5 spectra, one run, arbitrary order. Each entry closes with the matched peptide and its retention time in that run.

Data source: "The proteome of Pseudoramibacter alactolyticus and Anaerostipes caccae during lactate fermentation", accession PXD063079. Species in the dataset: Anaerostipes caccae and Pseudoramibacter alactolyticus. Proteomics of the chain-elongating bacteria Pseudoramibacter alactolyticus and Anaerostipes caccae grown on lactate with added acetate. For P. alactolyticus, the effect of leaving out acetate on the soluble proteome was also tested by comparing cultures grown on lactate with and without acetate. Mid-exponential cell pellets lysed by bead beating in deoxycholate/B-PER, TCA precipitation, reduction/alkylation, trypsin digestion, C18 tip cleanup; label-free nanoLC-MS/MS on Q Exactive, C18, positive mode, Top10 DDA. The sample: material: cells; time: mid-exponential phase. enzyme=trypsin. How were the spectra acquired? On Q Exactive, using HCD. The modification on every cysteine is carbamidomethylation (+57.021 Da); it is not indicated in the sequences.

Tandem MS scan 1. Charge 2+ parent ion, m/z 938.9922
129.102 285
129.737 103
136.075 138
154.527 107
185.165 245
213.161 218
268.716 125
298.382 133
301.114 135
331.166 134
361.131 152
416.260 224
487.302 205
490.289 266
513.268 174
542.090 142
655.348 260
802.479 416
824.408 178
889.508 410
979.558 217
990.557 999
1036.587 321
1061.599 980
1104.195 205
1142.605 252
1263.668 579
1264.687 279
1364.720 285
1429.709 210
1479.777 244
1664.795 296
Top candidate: VLGGADTW[Oxidation]ATSTTLAGAIR, 0.90
Peak annotations: y10 = 990.557; y11 = 1061.599; y12 = 1263.668; y8 = 802.479; y9 = 889.508; y17 = 1664.795; y13 = 1364.720; a2 = 185.165; y4 = 416.260; b2 = 213.161; y5 = 487.302; y17-NH3^2 = 824.408; b6 = 513.268; GGAD internal = 301.114
RT (min): 43.4

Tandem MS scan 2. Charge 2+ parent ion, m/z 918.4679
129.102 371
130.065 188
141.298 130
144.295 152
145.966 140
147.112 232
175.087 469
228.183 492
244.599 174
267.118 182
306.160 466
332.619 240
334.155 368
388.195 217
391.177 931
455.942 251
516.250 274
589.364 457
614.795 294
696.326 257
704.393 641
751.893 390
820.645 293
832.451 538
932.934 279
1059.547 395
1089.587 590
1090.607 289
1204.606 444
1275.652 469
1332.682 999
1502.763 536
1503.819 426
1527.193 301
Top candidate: FWGLGADGTVGAN[Deamidated]KNSIK, 0.95
Peak annotations: y14 = 1332.682; b3 = 391.177; y6 = 704.393; y11 = 1089.587; y8 = 832.451; y13 = 1275.652; a2 = 306.160; y5 = 589.364; y12 = 1204.606; y16^2 = 751.893; y1-H2O = 129.102; b2 = 334.155; y1 = 147.112
RT (min): 37.5

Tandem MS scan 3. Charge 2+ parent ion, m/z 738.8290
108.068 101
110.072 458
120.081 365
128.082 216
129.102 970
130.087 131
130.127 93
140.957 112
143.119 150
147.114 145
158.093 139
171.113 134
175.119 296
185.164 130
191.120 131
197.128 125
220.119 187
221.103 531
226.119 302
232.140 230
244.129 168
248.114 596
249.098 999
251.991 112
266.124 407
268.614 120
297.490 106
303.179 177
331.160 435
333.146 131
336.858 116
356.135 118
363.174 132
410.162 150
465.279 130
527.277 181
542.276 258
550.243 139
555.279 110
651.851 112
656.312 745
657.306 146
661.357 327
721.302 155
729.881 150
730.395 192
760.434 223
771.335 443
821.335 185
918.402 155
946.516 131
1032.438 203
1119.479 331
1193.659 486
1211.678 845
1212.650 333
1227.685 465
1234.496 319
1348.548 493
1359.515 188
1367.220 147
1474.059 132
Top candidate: KNDSNFN[Deamidated]NYFGR, 0.98
Peak annotations: y5 = 656.312; y11 = 1348.548; y6 = 771.335; imm(F) = 120.081; y9 = 1119.479; y10 = 1234.496; b2-NH3 = 226.119; y1 = 175.119; y4 = 542.276; y2 = 232.140; y8 = 1032.438; b7 = 821.335; y7 = 918.402; y1-NH3 = 158.093
RT (min): 23.5

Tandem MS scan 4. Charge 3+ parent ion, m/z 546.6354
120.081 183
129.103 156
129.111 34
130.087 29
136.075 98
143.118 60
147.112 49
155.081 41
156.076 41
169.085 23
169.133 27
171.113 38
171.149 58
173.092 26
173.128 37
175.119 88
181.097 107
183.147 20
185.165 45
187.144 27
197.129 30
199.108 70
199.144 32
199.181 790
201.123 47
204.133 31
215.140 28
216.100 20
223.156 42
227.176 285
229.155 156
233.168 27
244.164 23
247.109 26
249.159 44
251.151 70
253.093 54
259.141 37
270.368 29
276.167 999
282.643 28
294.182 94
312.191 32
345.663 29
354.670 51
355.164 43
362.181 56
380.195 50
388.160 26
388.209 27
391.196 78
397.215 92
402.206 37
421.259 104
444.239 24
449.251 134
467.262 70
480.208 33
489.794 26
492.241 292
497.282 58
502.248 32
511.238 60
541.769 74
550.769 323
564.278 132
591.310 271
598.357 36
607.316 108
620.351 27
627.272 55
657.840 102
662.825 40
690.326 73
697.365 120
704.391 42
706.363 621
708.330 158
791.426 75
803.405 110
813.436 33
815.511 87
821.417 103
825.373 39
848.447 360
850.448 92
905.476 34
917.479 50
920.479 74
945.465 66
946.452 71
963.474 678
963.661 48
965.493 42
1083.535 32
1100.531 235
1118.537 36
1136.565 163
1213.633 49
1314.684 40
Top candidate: ILPTLHN[Deamidated]GSIVTDTR, 0.99
Peak annotations: y2 = 276.167; a2 = 199.181; y9 = 963.474; y13^2 = 706.363; y8 = 848.447; y10^2 = 550.769; y4 = 492.241; b2 = 227.176; y5 = 591.310; y10 = 1100.531; PTLH internal = 449.251; PTLHN[Deamidated] internal = 564.278; y11^2 = 607.316; PT-H2O internal = 181.097; y12^2 = 657.840; LPT-H2O internal = 294.182; y1 = 175.119; y3 = 391.196; y7 = 791.426; y10-H2O^2 = 541.769; y9-NH3 = 946.452; PT internal = 199.108; LH internal = 251.151; y9-H2O = 945.465; HN[Deamidated] internal = 253.093; b9-NH3 = 917.479; SI internal = 201.123; y6 = 704.391; LH-CO internal = 223.156; PT-CO internal = 171.113; SI-CO internal = 173.128; y2-NH3 = 259.141; LPT internal = 312.191; TL-H2O internal = 197.129; TL internal = 215.140; TL-CO internal = 187.144
RT (min): 33.0

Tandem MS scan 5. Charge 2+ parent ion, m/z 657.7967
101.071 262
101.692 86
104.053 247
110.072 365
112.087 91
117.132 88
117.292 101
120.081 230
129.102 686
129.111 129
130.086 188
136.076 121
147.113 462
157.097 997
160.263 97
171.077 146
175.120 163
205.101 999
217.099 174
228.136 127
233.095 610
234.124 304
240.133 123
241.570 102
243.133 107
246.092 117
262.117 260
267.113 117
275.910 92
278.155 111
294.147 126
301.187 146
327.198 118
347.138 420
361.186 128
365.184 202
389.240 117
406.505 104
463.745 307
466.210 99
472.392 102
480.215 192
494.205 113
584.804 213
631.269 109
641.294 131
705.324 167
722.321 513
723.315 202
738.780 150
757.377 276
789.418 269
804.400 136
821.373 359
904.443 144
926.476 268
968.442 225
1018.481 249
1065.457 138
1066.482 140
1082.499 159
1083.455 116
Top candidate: TMNFVNQN[Deamidated]AM[Oxidation]K, 0.90 or TMNFVN[Deamidated]QNAM[Oxidation]K, 0.05
The doubt is over which residue is modified.
Peak annotations under the best match: a2 = 205.101; y1-H2O = 129.102; b2 = 233.095; y6 = 722.321; y1 = 147.113; b3 = 347.138; y7 = 821.373; y7-CH4SO = 757.377; imm(Q) = 101.071; imm(M) = 104.053; imm(F) = 120.081; y8 = 968.442; y3 = 365.184; y4 = 480.215; y1-NH3 = 130.086; y9 = 1082.499; y3-CH4SO = 301.187; y9-NH3 = 1065.457; NFV internal = 361.186; y2 = 294.147; b4 = 494.205; a4 = 466.210
RT (min): 21.0